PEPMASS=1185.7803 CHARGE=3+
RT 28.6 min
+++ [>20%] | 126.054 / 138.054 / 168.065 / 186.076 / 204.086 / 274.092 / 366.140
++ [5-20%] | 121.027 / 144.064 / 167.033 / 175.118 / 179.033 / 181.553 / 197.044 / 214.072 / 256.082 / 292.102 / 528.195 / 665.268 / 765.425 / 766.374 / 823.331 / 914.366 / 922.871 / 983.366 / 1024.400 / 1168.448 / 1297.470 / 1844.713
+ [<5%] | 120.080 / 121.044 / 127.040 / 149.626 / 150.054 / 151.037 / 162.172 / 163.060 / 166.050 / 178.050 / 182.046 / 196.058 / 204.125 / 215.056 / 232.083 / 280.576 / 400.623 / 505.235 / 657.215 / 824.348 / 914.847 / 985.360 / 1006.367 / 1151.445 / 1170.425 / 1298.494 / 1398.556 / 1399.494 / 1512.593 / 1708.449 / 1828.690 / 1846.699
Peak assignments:
mz,ion
175.118,y1 +R
505.235,y4 +TND
665.268,y5 +C[Carbamidomethyl]
823.331,y7 +GT
983.366,y8 +C[Carbamidomethyl]
1168.448,y10 +GQ
1297.470,y11 +E
1398.556,y12 +T
1512.593,y13 +N
138.054,HexNAc fragment oxonium
144.064,HexNAc fragment oxonium
168.065,HexNAc-2H2O oxonium
186.076,HexNAc-H2O oxonium
204.086,HexNAc oxonium
274.092,NeuAc-H2O oxonium
292.102,NeuAc oxonium
366.140,HexHexNAc oxonium
528.195,Hex2HexNAc oxonium
922.871,Y0^2+
1024.400,Y1^2+
1844.713,Y0
120.080,immonium F
Match: FAN[Glycan:HexNAc3Hex5NeuAc1]NTEGQC[Carbamidomethyl]GTC[Carbamidomethyl]TNDR, 0.90
Modifications: an N-glycan of composition HexNAc3Hex5NeuAc1 on N3, carbamidomethylation on C9 and carbamidomethylation on C12; Formula: C135H215N29O78S2; Calculated mass: 3554.3190 Da; Precursor mass error: +0.0 ppm; Source protein: Mucin-5AC (MUC5AC, P98088); Observed mass: 3554.319 Da; Order taken from the database: F1-N3, G7-Q8, G10-T11, T13-D15

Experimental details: Species of origin: Homo sapiens. The proteins underwent trypsin digestion. Instrument: Orbitrap Eclipse (fragmentation by HCD).